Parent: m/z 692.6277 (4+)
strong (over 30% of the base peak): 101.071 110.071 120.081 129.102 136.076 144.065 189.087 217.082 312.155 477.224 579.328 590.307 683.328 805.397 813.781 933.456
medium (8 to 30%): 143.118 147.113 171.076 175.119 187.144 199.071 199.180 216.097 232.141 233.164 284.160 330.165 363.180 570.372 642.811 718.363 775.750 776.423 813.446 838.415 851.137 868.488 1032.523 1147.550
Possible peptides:
1) DTIIARTKGLSILTHDVQSQLNMGR	0.99
Modifications: none; Calculated mass: 2766.4810 Da; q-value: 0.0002; From protein: Talin rod domain-containing protein 1 (TLNRD1, Q9H1K6); Species: Homo sapiens
Assignments:
Imm-Q	101.07
Imm-H	110.07
y1	175.12
a2	189.09
b2-18	199.07
internal-QS	216.10
b2	217.08
y2	232.14
b3-18	312.16
b3	330.17
y3	363.18
y4	477.22
b16(3+)	579.33
y5	590.31
y11(2+)	642.81
y6	718.36
y21(3+)	775.75
y7	805.40
y22(3+)	813.45
y22(3+)+i	813.78
y23(3+)	851.14
b16(2+)	868.49
y8	933.46
y9	1032.52
y10	1147.55

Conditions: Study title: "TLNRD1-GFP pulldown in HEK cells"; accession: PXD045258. This sample is of Homo sapiens origin. Recorded for this sample: strain: HEK293T; material: cell lysate; genotype: transient expression of GFP-TLNRD1; treatment: GFP-TLNRD1 bait; medium: DMEM with 10% fetal bovine serum; extract: GFP-Trap pulldown. Protease for the digest: trypsin. MS instrument: Orbitrap Fusion Lumos | fragmentation: HCD.